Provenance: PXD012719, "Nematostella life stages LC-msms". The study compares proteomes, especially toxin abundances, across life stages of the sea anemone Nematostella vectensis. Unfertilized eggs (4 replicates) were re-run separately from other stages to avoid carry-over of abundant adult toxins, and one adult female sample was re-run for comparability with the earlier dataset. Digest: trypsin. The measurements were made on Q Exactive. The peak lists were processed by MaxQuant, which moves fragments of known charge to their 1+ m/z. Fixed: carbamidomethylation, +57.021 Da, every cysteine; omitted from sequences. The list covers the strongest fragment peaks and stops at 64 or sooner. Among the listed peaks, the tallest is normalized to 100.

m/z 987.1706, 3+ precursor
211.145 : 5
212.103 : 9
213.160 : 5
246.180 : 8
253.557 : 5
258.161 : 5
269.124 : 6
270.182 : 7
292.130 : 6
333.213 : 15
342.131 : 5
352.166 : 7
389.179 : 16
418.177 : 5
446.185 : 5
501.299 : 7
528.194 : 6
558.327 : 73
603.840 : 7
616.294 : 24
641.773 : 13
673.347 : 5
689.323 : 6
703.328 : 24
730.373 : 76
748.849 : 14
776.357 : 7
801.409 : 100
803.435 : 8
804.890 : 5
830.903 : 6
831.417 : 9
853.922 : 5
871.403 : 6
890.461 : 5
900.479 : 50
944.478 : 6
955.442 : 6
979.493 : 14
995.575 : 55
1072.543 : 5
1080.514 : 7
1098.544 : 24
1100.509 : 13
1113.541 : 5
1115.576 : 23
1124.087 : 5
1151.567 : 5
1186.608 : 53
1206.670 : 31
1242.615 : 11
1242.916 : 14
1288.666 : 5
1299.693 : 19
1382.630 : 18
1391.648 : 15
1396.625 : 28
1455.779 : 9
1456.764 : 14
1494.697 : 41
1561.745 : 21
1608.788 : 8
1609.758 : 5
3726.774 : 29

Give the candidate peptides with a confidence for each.
WVCGLSPATQYQIGVLAQSVAGDGPASVK [very strong]

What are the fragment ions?
801.409 (y9), 730.373 (y8), 558.327 (y6), 1186.608 (y13), 900.479 (y10), 616.294 (b5), 703.328 (b6), 1098.544 (y12-NH3), 1115.576 (y12), 1561.745 (b14), 1299.693 (y14), 1391.648 (b12), 333.213 (y3), 1100.509 (b10), 1455.779 (y16), 246.180 (y2), 501.299 (y5), 270.182 (int. IGV), 292.130 (int. QY), 871.403 (b8), 689.323 (int. PATQYQ), 673.347 (y7), 258.161 (a2), 213.160 (int. VL), 418.177 (int. CGLS), 446.185 (b3)

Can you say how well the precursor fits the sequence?
Calculated m/z: 987.1709; error: -0.3 ppm.